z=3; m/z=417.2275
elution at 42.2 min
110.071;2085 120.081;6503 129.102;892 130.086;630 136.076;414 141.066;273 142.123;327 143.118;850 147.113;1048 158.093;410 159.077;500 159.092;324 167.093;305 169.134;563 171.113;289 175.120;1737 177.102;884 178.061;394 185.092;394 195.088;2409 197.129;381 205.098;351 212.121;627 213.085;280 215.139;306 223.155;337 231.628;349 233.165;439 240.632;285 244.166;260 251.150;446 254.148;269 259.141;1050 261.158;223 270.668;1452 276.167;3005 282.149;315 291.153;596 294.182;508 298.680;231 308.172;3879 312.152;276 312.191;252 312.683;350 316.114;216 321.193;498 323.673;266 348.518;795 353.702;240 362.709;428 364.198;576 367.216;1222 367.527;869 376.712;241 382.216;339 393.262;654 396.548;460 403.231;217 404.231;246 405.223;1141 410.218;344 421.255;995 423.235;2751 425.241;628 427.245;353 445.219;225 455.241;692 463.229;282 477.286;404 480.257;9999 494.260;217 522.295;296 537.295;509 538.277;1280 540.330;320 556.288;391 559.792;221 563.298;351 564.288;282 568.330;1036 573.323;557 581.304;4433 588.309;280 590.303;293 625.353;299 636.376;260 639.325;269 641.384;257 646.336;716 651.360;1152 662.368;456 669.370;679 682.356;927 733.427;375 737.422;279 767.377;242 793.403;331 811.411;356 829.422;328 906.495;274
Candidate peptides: {"LGHIFTTGFTR": "very strong, 99%"}
PTMs: none | Chemical formula: C58H88N16O15 | Calculated mass: 1248.6615 Da | Share of listed intensity explained: 70% | Measured neutral mass: 1248.661 Da | Stretches of unproven order: L1-G2
Fragment ions:
110.071	immonium H
120.081	immonium F
141.066	internal TG-H2O
143.118	a2
158.093	y1-NH3
159.077	internal TG
167.093	internal GH-CO
171.113	b2
175.120	y1
177.102	internal GF-CO
195.088	internal GH
205.098	internal GF
212.121	y3²⁺
223.155	internal HI-CO
231.628	y4-H2O²⁺
233.165	internal IF-CO
240.632	y4²⁺
251.150	internal HI
259.141	y2-NH3
261.158	internal IF
276.167	y2
282.149	y5-H2O²⁺
291.153	y5²⁺
308.172	b3
376.712	b7-H2O²⁺
393.262	a4
405.223	y3-H2O
421.255	b4
423.235	y3
455.241	internal GHIF
463.229	y4-NH3
480.257	y4
538.277	b10²⁺
540.330	a5
559.792	y10-H2O²⁺
563.298	y5-H2O
568.330	b5
581.304	y5
651.360	b6-H2O
669.370	b6
682.356	y6
811.411	y7-H2O
829.422	y7

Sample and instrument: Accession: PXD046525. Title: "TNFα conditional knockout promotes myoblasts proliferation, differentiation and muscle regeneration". The sample analysed here came from Mus musculus. The sample: material: primary myoblasts; genotype: floxed control (Tnf flox); time: 2 days differentiation; extract: nuclear protein fraction. Digestion: trypsin. Acquisition details: instrument Orbitrap Exploris 480, fragmentation HCD.